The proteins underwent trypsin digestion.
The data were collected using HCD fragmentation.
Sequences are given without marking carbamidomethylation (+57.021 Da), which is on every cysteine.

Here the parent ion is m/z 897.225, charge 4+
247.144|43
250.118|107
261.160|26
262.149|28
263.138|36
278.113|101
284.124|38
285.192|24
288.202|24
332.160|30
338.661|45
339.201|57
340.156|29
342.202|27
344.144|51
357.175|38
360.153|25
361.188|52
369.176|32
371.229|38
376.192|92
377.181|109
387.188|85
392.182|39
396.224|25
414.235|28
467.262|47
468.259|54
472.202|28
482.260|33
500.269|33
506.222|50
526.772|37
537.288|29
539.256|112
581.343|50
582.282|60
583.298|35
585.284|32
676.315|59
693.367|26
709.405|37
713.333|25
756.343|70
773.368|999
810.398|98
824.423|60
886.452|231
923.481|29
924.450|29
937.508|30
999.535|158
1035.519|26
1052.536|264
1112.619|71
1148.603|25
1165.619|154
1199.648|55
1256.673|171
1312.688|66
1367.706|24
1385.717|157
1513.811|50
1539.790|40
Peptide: KNPQLQDLDIFVNYVEIK(+43.01)EGSLLLPHYNSR
P(correct): 0.75
Measured neutral mass: 3584.871 Da
Marked peaks:
247.144|43 internal FV
250.118|107 internal NY-CO
261.160|26 internal IF
262.149|28 y2
263.138|36 internal YV
278.113|101 internal NY
284.124|38 n/a
285.192|24 internal IK(+43.01)
288.202|24 n/a
332.160|30 n/a
338.661|45 y5++
339.201|57 internal PQL
340.156|29 n/a
342.202|27 internal LDI
344.144|51 internal DLD
357.175|38 internal LQD
360.153|25 n/a
361.188|52 internal FVN
369.176|32 n/a
371.229|38 internal GSLL
376.192|92 y3
377.181|109 internal VNY
387.188|85 y6++
392.182|39 internal YVE
396.224|25 internal EIK(+43.01)-H2O
414.235|28 internal EIK(+43.01)
467.262|47 internal PQLQ
468.259|54 b4
472.202|28 internal QDLD
482.260|33 n/a
500.269|33 y8++
506.222|50 internal NYVE
526.772|37 b9++
537.288|29 n/a
539.256|112 y4
581.343|50 b5
582.282|60 n/a
583.298|35 n/a
585.284|32 n/a
676.315|59 y5
693.367|26 y12++
709.405|37 b6
713.333|25 n/a
756.343|70 y6-NH3
773.368|999 y6
810.398|98 n/a
824.423|60 b7
886.452|231 y7
923.481|29 n/a
924.450|29 n/a
937.508|30 b8
999.535|158 y8
1035.519|26 b9-NH3
1052.536|264 b9
1112.619|71 y9
1148.603|25 b10-NH3
1165.619|154 b10
1199.648|55 y10
1256.673|171 y11
1312.688|66 b11
1367.706|24 y12-H2O
1385.717|157 y12
1513.811|50 n/a
1539.790|40 y13-NH3